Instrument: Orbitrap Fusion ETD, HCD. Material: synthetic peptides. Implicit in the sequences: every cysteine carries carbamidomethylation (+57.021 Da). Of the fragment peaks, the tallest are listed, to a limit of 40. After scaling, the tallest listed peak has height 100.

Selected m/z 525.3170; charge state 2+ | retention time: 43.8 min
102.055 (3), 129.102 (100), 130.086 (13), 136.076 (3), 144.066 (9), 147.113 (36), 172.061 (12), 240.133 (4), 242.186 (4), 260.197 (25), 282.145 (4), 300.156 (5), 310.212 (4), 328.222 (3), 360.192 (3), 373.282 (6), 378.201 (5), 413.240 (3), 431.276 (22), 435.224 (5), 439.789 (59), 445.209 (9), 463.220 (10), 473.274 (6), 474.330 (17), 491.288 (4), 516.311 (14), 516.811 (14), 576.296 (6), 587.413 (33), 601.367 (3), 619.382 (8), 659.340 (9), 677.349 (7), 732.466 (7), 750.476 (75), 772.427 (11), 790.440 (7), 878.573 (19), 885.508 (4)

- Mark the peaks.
  147.11: y1 +K
260.20: y2 +L
373.28: y3 +I
474.33: y4 +T
587.41: y5 +L
750.48: y6 +Y
878.57: y7 +K
439.79: y7^2
172.06: b1 +[Acetyl]-E
300.16: b2 +K
463.22: b3 +Y
677.35: b5 +LT
790.44: b6 +I
129.10: y1-H2O
130.09: y1-NH3
242.19: y2-H2O
732.47: y6-H2O
431.28: y7-NH3^2
282.15: b2-H2O
445.21: b3-H2O
659.34: b5-H2O
772.43: b6-H2O
885.51: b7-H2O
144.07: a1
435.22: a3
516.31: precursor-H2O^2
310.21: internal LTI-H2O
328.22: internal LTI
360.19: internal YLT-H2O
378.20: internal YLT
491.29: internal YLTI
102.06: immonium E
136.08: immonium Y
516.81: precursor-H2O^2 13C

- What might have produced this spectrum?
  [Acetyl]-EKYLTILK
How sure: 0.90

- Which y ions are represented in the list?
  y1, y2, y3, y4, y5, y6 and y7.

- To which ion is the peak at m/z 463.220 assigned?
  Identity of m/z 463.220: b3 - the first 3 residues (EKY), charge 1+.